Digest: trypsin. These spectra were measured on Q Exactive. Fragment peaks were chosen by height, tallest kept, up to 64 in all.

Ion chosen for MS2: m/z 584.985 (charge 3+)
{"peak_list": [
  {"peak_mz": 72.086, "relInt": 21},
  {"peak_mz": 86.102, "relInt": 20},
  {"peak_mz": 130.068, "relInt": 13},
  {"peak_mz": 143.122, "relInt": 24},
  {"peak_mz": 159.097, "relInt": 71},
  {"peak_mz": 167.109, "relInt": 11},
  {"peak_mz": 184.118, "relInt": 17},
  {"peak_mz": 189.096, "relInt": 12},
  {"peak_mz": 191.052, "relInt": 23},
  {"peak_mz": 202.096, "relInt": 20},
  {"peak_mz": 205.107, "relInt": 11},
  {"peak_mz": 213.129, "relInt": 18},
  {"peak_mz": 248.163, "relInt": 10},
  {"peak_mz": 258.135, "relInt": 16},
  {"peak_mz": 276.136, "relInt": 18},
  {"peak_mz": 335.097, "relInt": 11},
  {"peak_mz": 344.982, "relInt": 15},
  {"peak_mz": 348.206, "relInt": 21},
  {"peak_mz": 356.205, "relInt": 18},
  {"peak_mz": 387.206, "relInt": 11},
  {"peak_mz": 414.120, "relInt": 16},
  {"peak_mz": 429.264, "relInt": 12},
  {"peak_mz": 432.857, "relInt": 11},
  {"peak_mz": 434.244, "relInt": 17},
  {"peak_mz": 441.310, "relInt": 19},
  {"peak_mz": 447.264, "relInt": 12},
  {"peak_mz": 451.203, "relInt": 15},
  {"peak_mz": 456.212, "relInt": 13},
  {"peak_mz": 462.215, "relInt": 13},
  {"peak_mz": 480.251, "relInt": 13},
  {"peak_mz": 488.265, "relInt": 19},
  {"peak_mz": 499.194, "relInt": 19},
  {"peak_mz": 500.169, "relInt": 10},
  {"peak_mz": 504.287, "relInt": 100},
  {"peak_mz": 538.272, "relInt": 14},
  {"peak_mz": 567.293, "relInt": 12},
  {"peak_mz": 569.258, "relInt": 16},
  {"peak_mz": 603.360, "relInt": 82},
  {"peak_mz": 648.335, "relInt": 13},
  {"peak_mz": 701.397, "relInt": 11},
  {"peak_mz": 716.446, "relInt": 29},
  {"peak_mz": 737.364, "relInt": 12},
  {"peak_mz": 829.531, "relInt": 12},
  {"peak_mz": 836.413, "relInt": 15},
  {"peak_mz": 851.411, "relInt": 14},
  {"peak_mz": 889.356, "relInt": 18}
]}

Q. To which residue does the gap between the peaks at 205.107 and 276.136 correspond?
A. They sit 71.029 apart, and that matches alanine (A) (residue mass 71.037).

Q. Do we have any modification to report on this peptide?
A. No, none.

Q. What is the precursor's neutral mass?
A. The expression (m/z − 1.00728) × 3 evaluates to 1751.933 Da.

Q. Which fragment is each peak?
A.
  248.163 y2
  447.264 y4
  504.287 y5
  603.360 y6
  716.446 y7
  205.107 b2
  276.136 b3
  737.364 b8
  851.411 b9
  429.264 y4-H2O
  258.135 b3-H2O

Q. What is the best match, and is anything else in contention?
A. {"FGASGFGLNWLVGAQTK": 0.99}

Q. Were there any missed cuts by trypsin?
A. No site was missed.

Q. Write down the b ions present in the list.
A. b2, b3, b8 and b9.

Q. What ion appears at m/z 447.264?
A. mz=447.264; ion=y4; description=the last 4 residues (AQTK), charge 1+